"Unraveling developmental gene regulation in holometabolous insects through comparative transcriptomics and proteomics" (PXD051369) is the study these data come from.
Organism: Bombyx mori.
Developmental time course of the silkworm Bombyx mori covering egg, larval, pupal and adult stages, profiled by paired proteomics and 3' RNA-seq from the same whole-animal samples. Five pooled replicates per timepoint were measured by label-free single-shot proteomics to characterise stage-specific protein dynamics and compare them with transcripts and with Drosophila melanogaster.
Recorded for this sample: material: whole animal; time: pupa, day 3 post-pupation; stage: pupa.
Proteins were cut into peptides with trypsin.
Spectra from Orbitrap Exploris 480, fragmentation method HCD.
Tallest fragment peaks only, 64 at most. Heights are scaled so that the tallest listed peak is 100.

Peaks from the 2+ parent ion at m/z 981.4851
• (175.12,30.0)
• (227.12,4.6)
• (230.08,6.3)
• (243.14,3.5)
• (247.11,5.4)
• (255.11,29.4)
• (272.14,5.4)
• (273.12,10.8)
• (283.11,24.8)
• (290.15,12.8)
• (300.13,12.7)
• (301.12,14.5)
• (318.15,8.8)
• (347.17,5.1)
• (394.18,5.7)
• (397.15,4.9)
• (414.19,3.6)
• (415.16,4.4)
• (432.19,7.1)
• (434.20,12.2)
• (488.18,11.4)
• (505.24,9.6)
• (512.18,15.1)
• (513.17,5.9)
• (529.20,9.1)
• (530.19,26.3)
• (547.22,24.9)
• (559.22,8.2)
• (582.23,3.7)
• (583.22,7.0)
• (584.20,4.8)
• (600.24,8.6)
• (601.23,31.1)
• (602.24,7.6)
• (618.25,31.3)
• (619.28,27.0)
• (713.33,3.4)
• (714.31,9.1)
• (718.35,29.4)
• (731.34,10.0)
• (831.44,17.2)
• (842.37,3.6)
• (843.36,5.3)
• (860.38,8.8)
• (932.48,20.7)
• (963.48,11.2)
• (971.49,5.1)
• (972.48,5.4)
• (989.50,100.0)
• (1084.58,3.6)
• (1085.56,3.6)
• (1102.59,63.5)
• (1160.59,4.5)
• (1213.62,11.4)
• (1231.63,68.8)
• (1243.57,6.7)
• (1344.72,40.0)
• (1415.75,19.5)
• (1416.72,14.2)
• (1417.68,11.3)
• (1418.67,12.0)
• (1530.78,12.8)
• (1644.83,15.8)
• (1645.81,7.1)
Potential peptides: unassigned
Neutral mass: 1960.956 Da